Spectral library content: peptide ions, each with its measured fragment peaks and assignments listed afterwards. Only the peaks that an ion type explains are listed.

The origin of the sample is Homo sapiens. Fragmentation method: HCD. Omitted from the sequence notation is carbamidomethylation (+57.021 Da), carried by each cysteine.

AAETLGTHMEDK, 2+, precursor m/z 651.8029
115.087 11 a2
143.082 33 b2
147.112 5 y1
213.087 7 int(ET-H2O)
231.097 6 int(ET)
262.140 24 y2
272.125 11 b3
284.127 5 int(AET-H2O)
302.133 6 int(AET)
355.162 31 b4-H2O
373.172 22 b4
522.226 9 y4
571.760 10 y10-H2O++
572.265 10 y10-H2O++ iso1
572.766 10 y10-H2O++ iso2
580.761 9 y10++
659.284 13 y5
817.352 100 y7
930.437 23 y8
1031.488 28 y9
Estimated confidence: 0.99